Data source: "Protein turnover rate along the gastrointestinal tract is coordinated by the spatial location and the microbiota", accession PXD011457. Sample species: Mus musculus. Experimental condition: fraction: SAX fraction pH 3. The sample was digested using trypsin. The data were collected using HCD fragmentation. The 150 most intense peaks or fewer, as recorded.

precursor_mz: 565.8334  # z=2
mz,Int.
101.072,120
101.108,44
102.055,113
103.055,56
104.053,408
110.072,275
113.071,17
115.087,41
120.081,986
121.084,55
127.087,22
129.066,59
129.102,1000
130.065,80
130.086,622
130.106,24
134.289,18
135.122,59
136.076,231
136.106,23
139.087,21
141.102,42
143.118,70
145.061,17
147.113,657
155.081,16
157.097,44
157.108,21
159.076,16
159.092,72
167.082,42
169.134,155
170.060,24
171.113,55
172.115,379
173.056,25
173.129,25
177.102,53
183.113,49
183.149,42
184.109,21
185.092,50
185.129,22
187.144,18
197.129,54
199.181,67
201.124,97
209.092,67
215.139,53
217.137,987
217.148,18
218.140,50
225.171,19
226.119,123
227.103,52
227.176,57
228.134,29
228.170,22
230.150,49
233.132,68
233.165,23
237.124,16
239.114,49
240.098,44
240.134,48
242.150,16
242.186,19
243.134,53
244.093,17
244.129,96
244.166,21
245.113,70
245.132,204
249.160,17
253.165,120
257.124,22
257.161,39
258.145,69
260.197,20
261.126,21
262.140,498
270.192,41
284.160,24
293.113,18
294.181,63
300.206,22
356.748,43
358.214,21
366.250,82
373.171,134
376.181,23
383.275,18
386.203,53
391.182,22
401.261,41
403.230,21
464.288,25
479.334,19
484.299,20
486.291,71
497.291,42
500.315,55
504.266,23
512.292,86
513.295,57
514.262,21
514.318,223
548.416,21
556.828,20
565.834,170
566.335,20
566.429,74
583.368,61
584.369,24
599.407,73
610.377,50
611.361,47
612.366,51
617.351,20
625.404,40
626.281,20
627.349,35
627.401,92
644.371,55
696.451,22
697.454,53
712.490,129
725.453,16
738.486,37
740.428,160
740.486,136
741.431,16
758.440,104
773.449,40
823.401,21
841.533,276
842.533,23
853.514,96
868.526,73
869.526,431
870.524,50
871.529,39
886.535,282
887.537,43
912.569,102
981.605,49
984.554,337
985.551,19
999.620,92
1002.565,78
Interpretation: MILRLLEDK
Certainty: almost certain
Theoretical neutral mass: 1129.6529 Da
Error: -0.6 ppm
Intensity explained: 56%
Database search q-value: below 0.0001
Protein: Cullin-associated NEDD8-dissociated protein 1 (Cand1, Q6ZQ38)
Taxon: Mus musculus
Neutral mass: 1129.652 Da
Residues whose order the peaks leave open: none
Ion assignments:
- 147.113: y1
- 262.140: y2
- 391.182: y3
- 504.266: y4
- 617.351: y5
- 773.449: y6
- 886.535: y7
- 999.620: y8
- 500.315: y8²⁺
- 245.132: b2
- 358.214: b3
- 514.318: b4
- 627.401: b5
- 740.486: b6
- 869.526: b7
- 984.554: b8
- 129.102: y1-H2O
- 130.086: y1-NH3
- 244.129: y2-H2O
- 245.113: y2-NH3
- 373.171: y3-H2O
- 868.526: y7-H2O
- 981.605: y8-H2O
- 497.291: b4-NH3
- 610.377: b5-NH3
- 217.137: a2
- 599.407: a5
- 712.490: a6
- 841.533: a7
- 556.828: prec-H2O²⁺
- 565.834: prec²⁺
- 199.181: int IL-CO
- 215.139: int LE-CO
- 227.176: int IL
- 243.134: int LE
- 270.192: int LR
- 383.275: int ILR
- 101.108: K immonium
- 102.055: E immonium
- 104.053: M immonium
- 130.106: y1-H2O isotope
- 218.140: a2 isotope
- 566.335: prec²⁺ isotope
- 842.533: a7 isotope
- 870.524: b7 isotope
- 871.529: b7 2nd isotope
- 887.537: y7 isotope
- 985.551: b8 isotope